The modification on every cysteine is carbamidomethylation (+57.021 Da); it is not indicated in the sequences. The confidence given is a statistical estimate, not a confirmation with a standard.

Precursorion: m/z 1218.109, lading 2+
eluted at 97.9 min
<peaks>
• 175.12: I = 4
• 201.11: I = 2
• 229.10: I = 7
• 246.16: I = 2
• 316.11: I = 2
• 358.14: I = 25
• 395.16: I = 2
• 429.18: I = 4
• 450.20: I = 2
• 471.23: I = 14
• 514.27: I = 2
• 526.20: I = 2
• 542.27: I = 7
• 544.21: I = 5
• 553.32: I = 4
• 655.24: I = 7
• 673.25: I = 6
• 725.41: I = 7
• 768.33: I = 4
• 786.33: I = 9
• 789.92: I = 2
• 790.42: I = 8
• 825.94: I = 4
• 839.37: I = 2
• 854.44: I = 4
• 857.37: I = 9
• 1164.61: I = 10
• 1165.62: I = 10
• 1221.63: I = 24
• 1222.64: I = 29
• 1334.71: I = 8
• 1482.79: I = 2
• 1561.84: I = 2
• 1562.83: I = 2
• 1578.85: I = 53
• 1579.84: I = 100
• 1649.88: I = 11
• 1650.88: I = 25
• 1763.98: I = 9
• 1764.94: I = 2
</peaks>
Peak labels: {"y1+": 175.12, "PM-CO internal": 201.11, "PM internal": 229.10, "y2+": 246.16, "b3+": 316.11, "PME internal": 358.14, "b4-H2O+": 395.16, "APME internal": 429.18, "PMEL internal": 471.23, "b5-H2O+": 526.20, "PMELA internal": 542.27, "b5+": 544.21, "y5+": 553.32, "b6-H2O+": 655.24, "b6+": 673.25, "y7+": 725.41, "b7-H2O+": 768.33, "b7+": 786.33, "y15++": 789.92, "y8+": 854.44, "b8+": 857.37, "y11+": 1164.61, "y11+ 13C": 1165.62, "y12+": 1221.63, "y12+ 13C": 1222.64, "y13+": 1334.71, "y15+": 1578.85, "y15+ 13C": 1579.84, "y16+": 1649.88}
Suggested sequence: EDAPMELAPFLGPNVEATGHLAR - 0.99
Mods: none
Molecular formula: C107H167N29O34S
Theoretical neutral mass: 2434.1951 Da
Bond coverage: 13 of 22
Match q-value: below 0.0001
From protein: NAD-dependent epimerase/dehydratase (Pden_3553, A1B7X9)
Taxon: Paracoccus denitrificans
Neutral mass: 2434.203 Da
Residues whose order the peaks leave open: E1-A3, P4-M5, P9-F10, P13-V15, A17-T18, G19-L21

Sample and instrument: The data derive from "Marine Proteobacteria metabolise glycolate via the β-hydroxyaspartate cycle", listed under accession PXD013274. Sample: Paracoccus denitrificans PD1222. Experimental condition: strain: PD1222; material: cells; time: mid-exponential phase; extract: SDS lysate, tryptic peptides (SP3). Enzyme used for proteolysis: trypsin. Instrument used: Q Exactive.